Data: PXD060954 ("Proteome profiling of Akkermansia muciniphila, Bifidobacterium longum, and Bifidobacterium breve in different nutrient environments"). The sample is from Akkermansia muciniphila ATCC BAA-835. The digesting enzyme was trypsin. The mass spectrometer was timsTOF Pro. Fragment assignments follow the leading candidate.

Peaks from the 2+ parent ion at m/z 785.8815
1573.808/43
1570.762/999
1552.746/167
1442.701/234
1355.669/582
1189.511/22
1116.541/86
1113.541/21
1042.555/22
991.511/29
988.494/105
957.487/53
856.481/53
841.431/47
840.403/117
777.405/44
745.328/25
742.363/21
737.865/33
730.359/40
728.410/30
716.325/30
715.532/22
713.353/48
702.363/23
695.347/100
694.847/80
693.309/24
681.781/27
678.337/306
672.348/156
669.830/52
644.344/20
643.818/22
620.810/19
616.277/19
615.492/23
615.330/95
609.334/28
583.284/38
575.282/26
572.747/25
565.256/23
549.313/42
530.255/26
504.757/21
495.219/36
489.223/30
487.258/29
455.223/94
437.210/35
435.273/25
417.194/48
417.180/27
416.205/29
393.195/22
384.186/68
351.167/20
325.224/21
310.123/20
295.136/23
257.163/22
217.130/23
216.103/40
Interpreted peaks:
m/z 435.273: y3 +LFR
m/z 549.313: y4 +N
m/z 841.431: y6 +YE
m/z 988.494: y7 +F
m/z 1116.541: y8 +Q
m/z 1355.669: y11 +PAA
m/z 678.337: y11++
m/z 1442.701: y12 +S
m/z 384.186: b5
m/z 455.223: b6 +A
m/z 583.284: b7 +Q
m/z 730.359: b8 +F
m/z 620.810: y10-H2O++
m/z 669.830: y11-NH3++
m/z 713.353: y12-NH3++
m/z 295.136: b4-H2O
m/z 437.210: b6-H2O
m/z 1570.762: precursor
Sequences that fit:
1. AGSPAAQFYENLFR, 99%
Matched intensity: 61%
Bonds covered: 8 of 13
Protein: Outer membrane autotransporter barrel domain protein (Amuc_0687, B2UPY9)
Taxon: Akkermansia muciniphila
Observed mass: 1569.748 Da
Peptide ends: one end was not made by the enzyme